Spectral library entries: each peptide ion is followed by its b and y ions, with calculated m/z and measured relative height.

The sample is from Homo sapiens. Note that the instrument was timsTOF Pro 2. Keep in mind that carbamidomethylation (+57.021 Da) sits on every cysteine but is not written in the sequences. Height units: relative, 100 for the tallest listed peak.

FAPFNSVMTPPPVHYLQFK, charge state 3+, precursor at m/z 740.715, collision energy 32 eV
422.24	46	y3
535.32	57	y4
564.81	43	y9²⁺
613.34	60	y10²⁺
663.86	45	y11²⁺
698.39	14	y5
729.38	33	y12²⁺
761.88	43	b14²⁺
822.43	47	y14²⁺
835.45	36	y6
879.46	38	y15²⁺
894.42	10	b8
934.51	22	y7
963.98	100	b17²⁺
995.47	43	b9
1001.52	66	y17²⁺
1031.57	16	y8
1037.03	74	y18²⁺
1128.62	27	y9
1189.57	24	b11
1225.67	72	y10

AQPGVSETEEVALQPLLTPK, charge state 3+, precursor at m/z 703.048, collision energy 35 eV
345.21	62	y3
453.25	58	b5
458.30	95	y4
540.28	48	b6
571.38	83	y5
668.43	77	y6
669.32	60	b7
669.39	60	y12²⁺
796.49	73	y7
899.41	19	b9
909.58	75	y8
954.52	79	y18²⁺
980.61	100	y9
1028.45	87	b10
1079.68	51	y10

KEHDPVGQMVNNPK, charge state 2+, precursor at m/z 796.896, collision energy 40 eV
244.17	54	y2
358.21	41	y3
395.20	33	b3
472.25	30	y4
510.23	52	b4
607.28	34	b5
702.36	25	y6
706.35	26	b6
830.42	56	y7
887.44	39	y8
891.43	48	b8
986.51	33	y9
1022.47	21	b9
1083.56	100	y10
1198.59	41	y11
1349.63	30	b12

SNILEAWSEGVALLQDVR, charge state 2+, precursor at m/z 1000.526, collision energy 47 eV
315.17	75	b3
428.25	46	b4
517.27	62	y4
557.29	53	b5
628.33	100	b6
630.36	41	y5
743.44	44	y6
814.41	29	b7
814.48	48	y7
913.55	60	y8
970.57	49	y9
1030.48	43	b9
1099.61	54	y10
1186.57	49	b11
1186.64	55	y11
1372.72	36	y12
1443.76	32	y13

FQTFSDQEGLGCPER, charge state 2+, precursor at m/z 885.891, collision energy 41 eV
276.13	40	b2
377.18	47	b3
401.21	33	y3
561.24	36	y4
618.27	39	y5
726.31	30	b6
731.35	79	y6
788.37	100	y7
854.37	25	b7
917.41	16	y8
1045.47	29	y9
1153.52	19	b10
1160.50	31	y10
1247.53	43	y11
1370.57	41	b12
1394.60	21	y12
1495.65	43	y13

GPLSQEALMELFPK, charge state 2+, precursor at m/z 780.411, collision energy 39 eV
355.20	27	b4
391.23	100	y3
612.30	37	b6
683.34	59	b7
764.40	41	y6
877.49	51	y7
948.52	19	y8
1056.50	31	b10
1077.56	34	y9
1205.62	32	y10
1292.66	50	y11